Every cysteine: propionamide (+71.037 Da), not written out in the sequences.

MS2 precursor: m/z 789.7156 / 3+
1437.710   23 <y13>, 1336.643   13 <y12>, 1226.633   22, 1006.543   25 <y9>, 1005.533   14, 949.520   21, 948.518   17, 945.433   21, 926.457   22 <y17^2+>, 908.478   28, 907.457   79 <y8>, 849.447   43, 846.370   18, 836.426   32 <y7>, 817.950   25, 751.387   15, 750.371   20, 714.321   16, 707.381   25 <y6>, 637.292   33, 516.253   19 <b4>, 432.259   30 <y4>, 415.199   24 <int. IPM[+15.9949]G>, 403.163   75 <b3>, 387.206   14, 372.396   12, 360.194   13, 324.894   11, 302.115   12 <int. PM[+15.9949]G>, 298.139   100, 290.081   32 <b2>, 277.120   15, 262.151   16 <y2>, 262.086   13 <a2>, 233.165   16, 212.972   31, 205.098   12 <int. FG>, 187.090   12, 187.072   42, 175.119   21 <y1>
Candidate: DCLIPM[+15.9949]GITSENVAEQFGISR
Posterior probability: 99%
Modified residues: oxidation on M6 | Error: +0.1 ppm | Intensity explained: 46% | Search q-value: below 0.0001 | From protein: Acetyl-CoA acyltransferase 1 (ACAA1, Q3ZC41) | Residues: 176-196 | Species: Bos taurus | Neutral mass: 2366.125 Da | Order not shown by the fragments: D1-C2, P5-I8, S10-N12, Q16-F17, G18-I19

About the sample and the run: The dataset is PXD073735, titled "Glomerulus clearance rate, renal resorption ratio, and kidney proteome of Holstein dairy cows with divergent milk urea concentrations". The sample material stems from Bos taurus. Recorded for this sample: strain: German Holstein; material: kidney cortex and medulla; medium: total mixed ration, 15% crude protein. Digestion was done with trypsin. Spectrometer: Q Exactive HF.